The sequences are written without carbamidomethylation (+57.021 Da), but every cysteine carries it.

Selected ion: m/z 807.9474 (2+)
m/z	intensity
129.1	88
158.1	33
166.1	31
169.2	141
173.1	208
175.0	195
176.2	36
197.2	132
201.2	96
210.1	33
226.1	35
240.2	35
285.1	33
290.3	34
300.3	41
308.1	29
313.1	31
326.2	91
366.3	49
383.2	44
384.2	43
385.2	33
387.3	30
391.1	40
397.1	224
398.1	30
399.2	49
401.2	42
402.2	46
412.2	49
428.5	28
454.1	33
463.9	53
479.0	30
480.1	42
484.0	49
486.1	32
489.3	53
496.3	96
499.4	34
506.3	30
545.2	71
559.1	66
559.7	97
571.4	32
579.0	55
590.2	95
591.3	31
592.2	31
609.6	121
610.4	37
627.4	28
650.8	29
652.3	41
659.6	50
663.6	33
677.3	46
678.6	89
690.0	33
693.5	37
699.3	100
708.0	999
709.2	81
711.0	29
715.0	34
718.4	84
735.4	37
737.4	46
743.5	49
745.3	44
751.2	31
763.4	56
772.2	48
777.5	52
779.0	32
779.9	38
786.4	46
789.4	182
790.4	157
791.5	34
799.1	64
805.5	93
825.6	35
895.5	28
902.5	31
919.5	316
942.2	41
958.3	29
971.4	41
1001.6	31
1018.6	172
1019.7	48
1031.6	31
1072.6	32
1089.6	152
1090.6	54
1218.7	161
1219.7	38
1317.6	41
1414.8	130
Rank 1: TVPVEAVNSKTSNIR, very high
Calculated mass: 1613.8737 Da | Explained intensity: 47% | Bond coverage: 12 of 14
Peak identities: 158.1 y1-NH3, 173.1 a2, 175.0 y1, 201.2 b2, 397.1 b4, 398.1 b4 13C, 402.2 y3, 489.3 y4, 590.2 y5, 591.3 y5 13C, 708.0 y13²⁺, 718.4 y6, 805.5 y7, 902.5 y8-NH3, 919.5 y8, 1001.6 y9-NH3, 1018.6 y9, 1019.7 y9 13C, 1072.6 y10-NH3, 1089.6 y10, 1090.6 y10 13C, 1218.7 y11, 1219.7 y11 13C, 1317.6 y12, 1414.8 y13

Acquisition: Taxon: Sus scrofa domesticus. Extracellular vesicles isolated by differential ultracentrifugation and 0.22 µm filtration; lysed in 8 M urea, trypsin digested; nano-LC C18 75 min gradient on UltiMate 3000 coupled to Orbitrap Fusion Lumos, positive mode, data-dependent acquisition. Conditions of this sample: strain: Duroc; material: seminal plasma extracellular vesicles; method: nano-LC C18, Orbitrap Fusion Lumos, positive mode, data-dependent acquisition. Proteolytic enzyme: trypsin. Fragmentation mode: HCD. MS2 resolution: low (0.5 m/z tolerance).